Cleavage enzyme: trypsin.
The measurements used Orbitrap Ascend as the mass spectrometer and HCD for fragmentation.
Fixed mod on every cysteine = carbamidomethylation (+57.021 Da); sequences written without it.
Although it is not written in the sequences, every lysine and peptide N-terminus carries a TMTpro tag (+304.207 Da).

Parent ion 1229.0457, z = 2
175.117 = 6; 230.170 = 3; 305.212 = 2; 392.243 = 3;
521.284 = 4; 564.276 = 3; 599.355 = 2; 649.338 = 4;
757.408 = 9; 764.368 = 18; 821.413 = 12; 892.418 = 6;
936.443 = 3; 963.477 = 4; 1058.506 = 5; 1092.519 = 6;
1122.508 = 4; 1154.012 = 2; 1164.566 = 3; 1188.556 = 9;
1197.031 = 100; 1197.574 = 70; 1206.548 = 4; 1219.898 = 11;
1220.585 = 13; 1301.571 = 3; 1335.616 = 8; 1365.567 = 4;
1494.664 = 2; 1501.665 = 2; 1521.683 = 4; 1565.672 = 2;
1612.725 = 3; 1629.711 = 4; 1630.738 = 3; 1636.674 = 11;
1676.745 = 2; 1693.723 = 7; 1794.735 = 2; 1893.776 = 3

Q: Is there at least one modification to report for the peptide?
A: Yes, modified as follows: oxidation on M17.

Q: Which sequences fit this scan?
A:
1. SEQDQAENEGEDSAVLM(ox)ER 99%

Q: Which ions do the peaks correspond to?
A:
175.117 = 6 y1; 230.170 = 3 unassigned; 305.212 = 2 intact tag; 392.243 = 3 b1;
521.284 = 4 b2; 564.276 = 3 y4; 599.355 = 2 unassigned; 649.338 = 4 b3;
757.408 = 9 unassigned; 764.368 = 18 b4; 821.413 = 12 y7; 892.418 = 6 b5;
936.443 = 3 y8; 963.477 = 4 b6; 1058.506 = 5 y10-64; 1092.519 = 6 b7;
1122.508 = 4 y10; 1154.012 = 2 unassigned; 1164.566 = 3 unassigned; 1188.556 = 9 b8-18;
1197.031 = 100 unassigned; 1197.574 = 70 unassigned; 1206.548 = 4 b8; 1219.898 = 11 unassigned;
1220.585 = 13 unassigned; 1301.571 = 3 unassigned; 1335.616 = 8 b9; 1365.567 = 4 y12;
1494.664 = 2 y13; 1501.665 = 2 y14-64; 1521.683 = 4 b11; 1565.672 = 2 y14;
1612.725 = 3 unassigned; 1629.711 = 4 unassigned; 1630.738 = 3 unassigned; 1636.674 = 11 b12;
1676.745 = 2 unassigned; 1693.723 = 7 y15; 1794.735 = 2 b14; 1893.776 = 3 unassigned